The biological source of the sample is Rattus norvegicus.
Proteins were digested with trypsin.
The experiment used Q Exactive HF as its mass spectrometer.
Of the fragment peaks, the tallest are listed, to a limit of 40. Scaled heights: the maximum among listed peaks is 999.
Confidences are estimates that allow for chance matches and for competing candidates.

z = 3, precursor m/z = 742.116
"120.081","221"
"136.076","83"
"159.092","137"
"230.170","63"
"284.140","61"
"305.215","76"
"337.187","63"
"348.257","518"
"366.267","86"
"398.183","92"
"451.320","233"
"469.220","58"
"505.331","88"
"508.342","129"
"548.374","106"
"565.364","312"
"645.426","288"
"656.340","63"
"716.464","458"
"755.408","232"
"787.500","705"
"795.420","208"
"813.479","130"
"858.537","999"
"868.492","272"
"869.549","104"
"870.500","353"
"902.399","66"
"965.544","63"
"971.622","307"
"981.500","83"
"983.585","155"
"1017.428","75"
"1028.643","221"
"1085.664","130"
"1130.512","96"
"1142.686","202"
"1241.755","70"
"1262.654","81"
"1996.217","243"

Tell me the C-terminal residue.
It is lysine (K).

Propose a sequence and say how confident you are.
(tmtpro)-VAGIAAALGGGVLGFTGGK(tmtpro)
Conf.: confident
Close rivals: nothing close

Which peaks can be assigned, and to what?
y(1) +K(tmtpro) at 451.320 | y(2) +G at 508.342 | y(3) +G at 565.364 | y(5) +FT at 813.479 | y(6) +G at 870.500 | y(7) +L at 983.585 | b(4) at 645.426 | b(5) +A at 716.464 | b(6) +A at 787.500 | b(7) +A at 858.537 | b(8) +L at 971.622 | b(9) +G at 1028.643 | b(10) +G at 1085.664 | b(11) +G at 1142.686 | b(12) +V at 1241.755 | imm. F at 120.081 | cleaved tag at 305.215